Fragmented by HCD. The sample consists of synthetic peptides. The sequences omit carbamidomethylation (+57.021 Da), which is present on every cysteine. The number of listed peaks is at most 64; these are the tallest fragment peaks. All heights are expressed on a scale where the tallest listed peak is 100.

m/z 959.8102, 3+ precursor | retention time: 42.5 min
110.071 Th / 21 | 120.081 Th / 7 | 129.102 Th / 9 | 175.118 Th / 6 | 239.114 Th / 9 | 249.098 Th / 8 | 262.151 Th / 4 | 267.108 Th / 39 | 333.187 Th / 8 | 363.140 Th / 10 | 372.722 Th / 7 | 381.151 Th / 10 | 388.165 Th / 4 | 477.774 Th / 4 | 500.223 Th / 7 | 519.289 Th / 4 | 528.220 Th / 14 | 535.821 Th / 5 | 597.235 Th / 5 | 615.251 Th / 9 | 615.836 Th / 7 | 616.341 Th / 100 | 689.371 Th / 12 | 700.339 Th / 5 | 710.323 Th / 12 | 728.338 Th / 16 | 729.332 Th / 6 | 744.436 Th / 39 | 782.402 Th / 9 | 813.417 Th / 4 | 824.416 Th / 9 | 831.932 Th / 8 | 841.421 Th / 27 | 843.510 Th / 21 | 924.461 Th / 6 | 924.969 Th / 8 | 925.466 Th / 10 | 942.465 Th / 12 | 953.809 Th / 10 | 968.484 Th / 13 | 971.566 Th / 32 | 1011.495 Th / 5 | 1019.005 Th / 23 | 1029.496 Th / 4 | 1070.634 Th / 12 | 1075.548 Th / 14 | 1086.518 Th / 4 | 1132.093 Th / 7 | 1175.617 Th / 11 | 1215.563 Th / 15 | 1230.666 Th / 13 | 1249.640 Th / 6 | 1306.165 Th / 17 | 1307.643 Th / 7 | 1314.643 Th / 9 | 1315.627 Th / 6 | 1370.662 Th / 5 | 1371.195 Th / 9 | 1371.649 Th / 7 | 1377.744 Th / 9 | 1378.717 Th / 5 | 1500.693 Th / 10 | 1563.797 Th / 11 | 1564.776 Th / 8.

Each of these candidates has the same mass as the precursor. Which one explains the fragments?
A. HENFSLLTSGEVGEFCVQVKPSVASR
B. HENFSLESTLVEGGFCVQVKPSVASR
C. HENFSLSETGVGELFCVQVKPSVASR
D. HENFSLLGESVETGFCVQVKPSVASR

A
Number of matched b and y ions: 38 for A, 26 for B, 26 for C and 28 for D.

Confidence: 99%
Peak assignments: {"110.07": "immonium H", "120.08": "immonium F", "175.12": "y_1", "239.11": "a_2", "249.10": "b_2-H2O", "262.15": "y_2", "267.11": "b_2", "333.19": "y_3", "363.14": "b_3-H2O", "372.72": "y_7²⁺", "381.15": "b_3", "388.17": "internal-CVQ", "477.77": "y_9-NH3²⁺", "500.22": "a_4", "519.29": "y_5", "528.22": "b_4", "535.82": "y_10²⁺", "597.24": "b_5-H2O", "615.25": "b_5", "615.84": "y_11²⁺", "616.34": "y_6", "689.37": "y_12²⁺", "700.34": "a_6", "710.32": "b_6-H2O", "728.34": "b_6", "744.44": "y_7", "782.40": "y_14²⁺", "831.93": "y_15²⁺", "841.42": "b_7", "843.51": "y_8", "924.46": "b_8-H2O", "924.97": "y_17²⁺", "925.47": "y_17²⁺ M+1", "942.47": "b_8", "953.81": "parent-H2O³⁺", "968.48": "y_18²⁺", "971.57": "y_9", "1011.50": "b_9-H2O", "1019.01": "y_19²⁺", "1029.50": "b_9", "1070.63": "y_10", "1075.55": "y_20²⁺", "1086.52": "b_10", "1132.09": "y_21²⁺", "1175.62": "y_22²⁺", "1215.56": "b_11", "1230.67": "y_11", "1306.17": "y_24²⁺", "1314.64": "b_12", "1371.65": "b_13", "1377.74": "y_12", "1500.69": "b_14", "1563.80": "y_14"}